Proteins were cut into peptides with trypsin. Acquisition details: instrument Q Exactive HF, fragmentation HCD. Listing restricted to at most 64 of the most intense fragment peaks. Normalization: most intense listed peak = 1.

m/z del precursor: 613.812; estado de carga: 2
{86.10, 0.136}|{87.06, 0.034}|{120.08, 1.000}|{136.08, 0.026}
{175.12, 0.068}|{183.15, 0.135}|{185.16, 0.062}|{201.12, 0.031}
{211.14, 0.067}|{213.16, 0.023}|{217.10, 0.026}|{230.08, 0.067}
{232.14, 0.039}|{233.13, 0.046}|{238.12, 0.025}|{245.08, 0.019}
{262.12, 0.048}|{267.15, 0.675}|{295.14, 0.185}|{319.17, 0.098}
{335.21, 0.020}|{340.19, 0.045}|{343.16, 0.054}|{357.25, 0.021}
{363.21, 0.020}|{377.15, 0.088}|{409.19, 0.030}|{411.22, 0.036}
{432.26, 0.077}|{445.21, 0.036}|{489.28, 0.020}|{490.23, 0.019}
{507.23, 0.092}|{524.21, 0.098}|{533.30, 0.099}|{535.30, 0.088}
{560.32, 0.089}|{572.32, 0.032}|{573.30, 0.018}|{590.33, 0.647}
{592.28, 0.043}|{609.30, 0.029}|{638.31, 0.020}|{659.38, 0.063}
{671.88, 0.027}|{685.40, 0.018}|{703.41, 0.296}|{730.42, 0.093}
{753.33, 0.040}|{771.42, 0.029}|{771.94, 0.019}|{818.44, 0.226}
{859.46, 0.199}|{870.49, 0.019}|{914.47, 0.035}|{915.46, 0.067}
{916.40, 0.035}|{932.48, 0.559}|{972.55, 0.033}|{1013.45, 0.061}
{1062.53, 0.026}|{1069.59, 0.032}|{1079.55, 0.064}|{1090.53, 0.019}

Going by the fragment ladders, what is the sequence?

In neutral form, the 2+ precursor at m/z 613.812 has a mass of 1225.609 Da.

y series, read from the C-terminus, beginning at water plus a proton (19.018):
y1 175.12: +156.10 = R
y2 232.14: +57.02 = G
y3 319.17: +87.03 = S
y4 432.26: +113.09 = L/I
y5 533.30: +101.04 = T
y6 590.33: +57.03 = G
y7 703.41: +113.08 = L/I
y8 818.44: +115.03 = D
y9 932.48: +114.04 = N
y10 1079.55: +147.07 = F
Difference between MH+ and the last y ion: 147.07 = F

Beginning at a proton (1.007), read the b ions from the N-terminus:
b2 295.14: +294.13 = tentatively F + F
b3 409.19: +114.05 = N
b4 524.21: +115.02 = D

Calculated mass 1225.609 Da; matched peptide FFNDLGTLSGR. The masses do not tell L from I, so that choice is not read from the ladders.

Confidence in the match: firm
Peak labels:
- 86.10: immonium L/I
- 87.06: immonium N
- 120.08: immonium F
- 175.12: y1
- 201.12: int LS
- 230.08: int ND
- 232.14: y2
- 262.12: int FN
- 267.15: a2
- 295.14: b2
- 319.17: y3
- 343.16: int NDL
- 377.15: int FND
- 409.19: b3
- 432.26: y4
- 490.23: int FNDL
- 524.21: b4
- 533.30: y5
- 572.32: y6-H2O
- 573.30: y6-NH3
- 590.33: y6
- 685.40: y7-H2O
- 703.41: y7
- 818.44: y8
- 914.47: y9-H2O
- 915.46: y9-NH3
- 932.48: y9
- 1062.53: y10-NH3
- 1079.55: y10